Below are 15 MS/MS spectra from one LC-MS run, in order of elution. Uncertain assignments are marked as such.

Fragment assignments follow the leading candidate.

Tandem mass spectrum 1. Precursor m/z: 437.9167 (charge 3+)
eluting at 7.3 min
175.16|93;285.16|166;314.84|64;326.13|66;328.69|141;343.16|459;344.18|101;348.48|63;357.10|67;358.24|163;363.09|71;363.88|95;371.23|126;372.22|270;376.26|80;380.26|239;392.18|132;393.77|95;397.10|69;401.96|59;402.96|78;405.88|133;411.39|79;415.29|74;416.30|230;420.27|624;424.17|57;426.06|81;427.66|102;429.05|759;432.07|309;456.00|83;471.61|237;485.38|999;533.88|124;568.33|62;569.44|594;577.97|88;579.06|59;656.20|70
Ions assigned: y1 (175.16), y3 (343.16), y5++ (285.16), b6++ (372.22), b8++ (485.38), b9++ (533.88), y3-NH3 (326.13), b4-NH3 (568.33), a1 (358.24), a2 (415.29), y6++ or b5++ (328.69), b10++ or y5 (569.44), parent-H2O+++ (432.07)
First choice: [+229.1629]-RGAAASPEPAR
Match probability: 0.99
Not ruled out: -

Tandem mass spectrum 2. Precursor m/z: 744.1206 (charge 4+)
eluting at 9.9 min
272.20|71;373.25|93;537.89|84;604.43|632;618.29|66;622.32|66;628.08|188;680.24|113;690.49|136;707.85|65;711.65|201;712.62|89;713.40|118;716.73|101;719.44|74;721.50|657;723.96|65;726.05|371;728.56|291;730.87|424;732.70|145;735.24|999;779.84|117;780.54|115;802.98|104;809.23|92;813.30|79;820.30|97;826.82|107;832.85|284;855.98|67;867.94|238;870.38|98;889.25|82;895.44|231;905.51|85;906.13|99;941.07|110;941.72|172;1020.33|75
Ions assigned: y2 (272.20), y3 (373.25), y6 (618.29), y7 (719.44), y8 (820.30), b11++ (721.50), b13++ (813.30), b14++ (870.38), b15++ (906.13), b16++ (941.72), b18++ (1020.33)
First choice: [+229.1629]-SQNRPQGQSTQPSNAAGTNTTSASTPR
Match probability: 0.90
Not ruled out: -

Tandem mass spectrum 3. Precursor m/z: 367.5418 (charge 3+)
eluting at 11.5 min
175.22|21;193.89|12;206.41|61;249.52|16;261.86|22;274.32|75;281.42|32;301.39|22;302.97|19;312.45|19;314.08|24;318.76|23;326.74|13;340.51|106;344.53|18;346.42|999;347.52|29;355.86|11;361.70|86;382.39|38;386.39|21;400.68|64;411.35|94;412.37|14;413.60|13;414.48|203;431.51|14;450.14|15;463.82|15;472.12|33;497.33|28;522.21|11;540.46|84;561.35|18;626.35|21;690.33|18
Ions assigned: y1 (175.22), y2 (274.32), y3 (411.35), y3++ (206.41), y4 (540.46), y6++ (400.68), b1 (301.39), a2 (386.39), b2 or b5++ (414.48), parent-H2O+++ (361.70), y3 isotope (412.37)
First choice: [+229.1629]-AIM[+15.9949]EHVR
Match probability: 0.99
Not ruled out: -

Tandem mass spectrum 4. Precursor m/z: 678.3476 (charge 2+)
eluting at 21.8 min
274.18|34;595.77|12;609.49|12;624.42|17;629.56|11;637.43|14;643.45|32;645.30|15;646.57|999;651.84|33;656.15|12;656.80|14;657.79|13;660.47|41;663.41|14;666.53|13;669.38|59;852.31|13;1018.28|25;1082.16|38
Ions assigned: y2 (274.18), b6 (852.31), b8 (1082.16), parent-H2O++ (669.38)
First choice: [+229.1629]-GM[+15.9949]MSTVTEVR
Match probability: 0.45
Not ruled out: [+229.1629]-GMM[+15.9949]STVTEVR 0.45

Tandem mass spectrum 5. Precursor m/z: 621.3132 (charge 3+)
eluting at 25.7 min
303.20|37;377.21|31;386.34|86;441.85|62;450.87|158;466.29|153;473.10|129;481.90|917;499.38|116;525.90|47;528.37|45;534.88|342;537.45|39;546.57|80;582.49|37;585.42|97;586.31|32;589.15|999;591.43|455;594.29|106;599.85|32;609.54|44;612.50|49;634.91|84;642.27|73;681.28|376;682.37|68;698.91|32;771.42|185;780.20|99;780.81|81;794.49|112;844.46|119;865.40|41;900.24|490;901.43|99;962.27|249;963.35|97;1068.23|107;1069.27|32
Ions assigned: y2 (303.20), y3 (466.29), y4 (594.29), y5 (681.28), y6 (794.49), y7 (865.40), y8 (962.27), y8++ (481.90), y9++ (546.57), b4 (528.37), b5 (585.42), b6 (642.27), b7 (771.42), b7++ (386.34), b8 (900.24), b8++ (450.87), b9++ (499.38), b10++ (534.88), b11++ (591.43), b12++ (634.91), b13++ (698.91), b14++ (780.81), b15++ (844.46), y9-H2O++ (537.45), b8-H2O++ (441.85), b10-H2O++ (525.90), b11-H2O++ (582.49), b5 isotope (586.31), y5 isotope (682.37), b8 isotope (901.43), y8 isotope (963.35)
First choice: [+229.1629]-GPSGGGEEPALSQYQR
Match probability: 0.99
Not ruled out: -

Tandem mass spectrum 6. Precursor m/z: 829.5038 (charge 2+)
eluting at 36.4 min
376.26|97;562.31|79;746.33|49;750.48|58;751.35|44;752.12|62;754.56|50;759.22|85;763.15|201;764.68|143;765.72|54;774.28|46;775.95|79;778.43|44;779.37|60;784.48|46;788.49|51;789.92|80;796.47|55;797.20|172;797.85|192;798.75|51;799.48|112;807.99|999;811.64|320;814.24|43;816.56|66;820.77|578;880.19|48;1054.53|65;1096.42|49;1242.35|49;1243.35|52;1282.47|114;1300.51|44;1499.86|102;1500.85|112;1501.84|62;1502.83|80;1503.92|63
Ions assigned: y1 (376.26), y3 (562.31), y5 (774.28), b9 (1282.47), parent-H2O++ (820.77)
First choice: [+229.1629]-LREQQLVGEK[+229.1629]
Match probability: 0.65
Not ruled out: something else 0.35

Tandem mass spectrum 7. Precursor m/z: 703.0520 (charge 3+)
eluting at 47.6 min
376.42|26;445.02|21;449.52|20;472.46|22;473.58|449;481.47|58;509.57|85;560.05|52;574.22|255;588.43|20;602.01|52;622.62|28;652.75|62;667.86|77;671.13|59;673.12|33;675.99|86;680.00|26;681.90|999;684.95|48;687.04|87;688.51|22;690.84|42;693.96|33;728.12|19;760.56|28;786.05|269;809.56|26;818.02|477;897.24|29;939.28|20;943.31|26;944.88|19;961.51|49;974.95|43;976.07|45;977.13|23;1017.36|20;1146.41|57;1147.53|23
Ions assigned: y1 (376.42), y2 (473.58), y3 (588.43), y6 (961.51), y6++ (481.47), b4++ (445.02), b5++ (509.57), b6++ (574.22), b7++ (622.62), b8++ (687.04), b9++ (760.56), b10++ (818.02)
First choice: [+229.1629]-MK[+229.1629]GLEEPEM[+15.9949]DPK[+229.1629]
Match probability: 0.99
Not ruled out: -

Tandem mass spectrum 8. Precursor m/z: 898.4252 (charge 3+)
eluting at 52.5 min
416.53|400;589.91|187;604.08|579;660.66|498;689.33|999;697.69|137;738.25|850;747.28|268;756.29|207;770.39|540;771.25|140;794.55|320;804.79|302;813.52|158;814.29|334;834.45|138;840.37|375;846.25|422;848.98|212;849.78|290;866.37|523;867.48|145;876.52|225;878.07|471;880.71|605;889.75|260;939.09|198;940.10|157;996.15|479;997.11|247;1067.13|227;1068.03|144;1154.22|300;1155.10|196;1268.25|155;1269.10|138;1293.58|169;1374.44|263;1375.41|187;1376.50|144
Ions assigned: y8 (939.09), y9 (996.15), y10 (1067.13), y11 (1154.22), y13 (1374.44), b3++ (416.53), b6++ (604.08), b7++ (660.66), b9++ (770.39), b11++ (849.78), b12++ (878.07), b10-H2O++ (804.79), b10++ or b3-NH3 (814.29), y9 isotope (997.11), y10 isotope (1068.03), y11 isotope (1155.10), y13 isotope (1375.41)
First choice: [+229.1629]-K[+229.1629]EDSC[+57.0215]QLGYSAGPC[+57.0215]MGMTSR
Match probability: 0.90
Not ruled out: -

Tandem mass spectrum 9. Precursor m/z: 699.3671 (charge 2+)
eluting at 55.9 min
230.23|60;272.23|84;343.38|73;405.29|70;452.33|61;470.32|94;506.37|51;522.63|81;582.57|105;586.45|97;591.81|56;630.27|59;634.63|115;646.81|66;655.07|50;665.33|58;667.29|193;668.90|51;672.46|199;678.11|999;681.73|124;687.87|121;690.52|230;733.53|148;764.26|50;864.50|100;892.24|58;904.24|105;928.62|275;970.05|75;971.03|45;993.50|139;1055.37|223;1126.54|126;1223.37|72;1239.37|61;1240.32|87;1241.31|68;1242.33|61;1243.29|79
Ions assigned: y3 (405.29), y5 (665.33), y6 (764.26), y8 (1055.37), b1 (343.38), b2 (506.37), b3 (634.63), b4 (733.53), b5 (864.50), b6 (993.50), parent-H2O++ (690.52)
First choice: [+229.1629]-LYQVMETER
Match probability: 0.99
Not ruled out: -

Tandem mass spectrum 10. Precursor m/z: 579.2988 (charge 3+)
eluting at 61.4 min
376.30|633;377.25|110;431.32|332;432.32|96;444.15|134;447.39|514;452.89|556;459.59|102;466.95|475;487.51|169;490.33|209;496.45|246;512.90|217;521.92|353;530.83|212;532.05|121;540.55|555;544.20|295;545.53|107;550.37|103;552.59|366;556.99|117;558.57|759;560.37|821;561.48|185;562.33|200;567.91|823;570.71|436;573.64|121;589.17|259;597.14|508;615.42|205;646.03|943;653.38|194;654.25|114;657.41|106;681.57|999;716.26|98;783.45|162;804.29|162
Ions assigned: y4 (431.32), y5 (544.20), y6 (657.41), y7 (804.29), y8++ (459.59), b6++ (466.95), b7++ (540.55), b8++ (597.14), b9++ (653.38), parent-H2O+++ (573.64), y4 isotope (432.32)
First choice: [+229.1629]-M[+15.9949]PAC[+57.0215]NIM[+15.9949]LLGAQR
Match probability: 0.90
Not ruled out: -

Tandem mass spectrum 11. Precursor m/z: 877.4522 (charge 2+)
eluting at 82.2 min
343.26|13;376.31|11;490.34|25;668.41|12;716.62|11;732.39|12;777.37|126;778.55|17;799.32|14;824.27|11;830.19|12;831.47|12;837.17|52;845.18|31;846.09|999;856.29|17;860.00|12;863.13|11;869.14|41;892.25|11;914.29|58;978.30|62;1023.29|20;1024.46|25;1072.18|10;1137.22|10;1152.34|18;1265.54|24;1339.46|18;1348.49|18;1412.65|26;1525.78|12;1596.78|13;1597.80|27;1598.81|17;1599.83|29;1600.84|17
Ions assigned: y1 (376.31)
First choice: [+229.1629]-WSSNGYFYSGK[+229.1629]
Match probability: 0.60
Not ruled out: something else 0.40

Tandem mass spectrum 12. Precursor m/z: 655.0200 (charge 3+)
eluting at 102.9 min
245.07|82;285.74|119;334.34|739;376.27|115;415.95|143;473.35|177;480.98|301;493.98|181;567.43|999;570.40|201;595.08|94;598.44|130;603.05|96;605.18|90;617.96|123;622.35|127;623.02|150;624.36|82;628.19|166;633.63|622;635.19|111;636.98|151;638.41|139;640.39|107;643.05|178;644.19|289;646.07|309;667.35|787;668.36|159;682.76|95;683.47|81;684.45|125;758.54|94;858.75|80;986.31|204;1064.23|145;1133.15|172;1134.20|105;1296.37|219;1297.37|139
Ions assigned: y1 (376.27), y2 (473.35), y3 (570.40), y3++ (285.74), y4 (667.35), y4++ (334.34), y5++ (415.95), b7 (986.31), b7++ (493.98), b8++ (567.43), b9 (1296.37), y4 isotope (668.36), b9 isotope (1297.37)
First choice: [+229.1629]-VC[+57.0215]EDGPVFYPPPK[+229.1629]
Match probability: 0.99
Not ruled out: -

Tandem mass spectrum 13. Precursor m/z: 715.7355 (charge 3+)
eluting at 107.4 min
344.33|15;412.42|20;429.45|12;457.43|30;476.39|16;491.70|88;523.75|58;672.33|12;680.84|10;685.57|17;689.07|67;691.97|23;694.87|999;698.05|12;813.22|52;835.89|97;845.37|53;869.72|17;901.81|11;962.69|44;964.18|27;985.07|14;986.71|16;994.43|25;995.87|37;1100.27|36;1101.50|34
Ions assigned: y7++ (523.75), y13++ (845.37), b1 (344.33), b2 (457.43), b11++ (835.89)
First choice: [+229.1629]-NIPMSVNDIVK[+229.1629]PGM[+15.9949]R
Match probability: 0.90
Not ruled out: -

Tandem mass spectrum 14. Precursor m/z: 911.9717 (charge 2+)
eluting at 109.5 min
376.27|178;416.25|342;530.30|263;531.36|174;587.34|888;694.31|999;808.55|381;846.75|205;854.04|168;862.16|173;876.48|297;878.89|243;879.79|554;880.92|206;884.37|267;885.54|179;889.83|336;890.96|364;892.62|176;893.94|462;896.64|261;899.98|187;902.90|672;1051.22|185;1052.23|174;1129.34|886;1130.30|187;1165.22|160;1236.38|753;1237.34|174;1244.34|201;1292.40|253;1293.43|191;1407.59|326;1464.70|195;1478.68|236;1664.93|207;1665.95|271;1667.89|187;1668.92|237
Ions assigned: y5 (587.34), y10 (1129.34), y11 (1244.34), y12 (1407.59), y13 (1478.68), b2 (416.25), b4 (694.31), b5 (808.55), b9 (1236.38), b11 (1464.70), parent-H2O++ (902.90), y10 isotope (1130.30), b9 isotope (1237.34)
First choice: [+229.1629]-DAYDNVTLDVELAR
Match probability: 0.99
Not ruled out: -

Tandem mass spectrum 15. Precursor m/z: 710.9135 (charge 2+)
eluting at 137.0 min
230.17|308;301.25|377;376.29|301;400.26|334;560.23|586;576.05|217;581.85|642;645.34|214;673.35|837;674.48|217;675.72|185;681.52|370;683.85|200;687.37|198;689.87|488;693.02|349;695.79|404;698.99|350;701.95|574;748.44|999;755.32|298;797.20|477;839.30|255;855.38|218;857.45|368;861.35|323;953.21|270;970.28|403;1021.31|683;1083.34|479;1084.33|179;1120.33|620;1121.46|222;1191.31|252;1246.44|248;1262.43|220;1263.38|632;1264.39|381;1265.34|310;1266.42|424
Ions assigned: y6 (748.44), y7 (861.35), y8 (1021.31), y9 (1120.33), b1 (301.25), b2 (400.26), b3 (560.23), b4 (673.35), b6 (857.45), b9 (1246.44), b6-H2O (839.30), a4 (645.34), parent-H2O++ (701.95), b4 isotope (674.48), y9 isotope (1121.46)
First choice: [+229.1629]-AVC[+57.0215]LPSILYR
Match probability: 0.99
Not ruled out: -

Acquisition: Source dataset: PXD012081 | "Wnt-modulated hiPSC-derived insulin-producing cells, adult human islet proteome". The biological source of the sample is Homo sapiens. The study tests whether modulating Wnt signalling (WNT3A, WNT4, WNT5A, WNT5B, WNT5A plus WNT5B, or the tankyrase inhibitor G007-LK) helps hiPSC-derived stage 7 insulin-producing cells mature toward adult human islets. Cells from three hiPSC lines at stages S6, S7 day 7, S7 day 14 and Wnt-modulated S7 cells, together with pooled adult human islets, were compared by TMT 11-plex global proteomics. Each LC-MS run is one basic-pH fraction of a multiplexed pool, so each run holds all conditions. Conditions of this sample: run type: fraction series; material: hiPSC-derived pancreatic endocrine cells and adult pancreatic islets (mixed in TMT pool); extract: basic pH reversed-phase peptide fraction. Proteins were cut into peptides with trypsin. Note that the data were acquired on Orbitrap Fusion with CID fragmentation. Fragment tolerance: 0.5 m/z.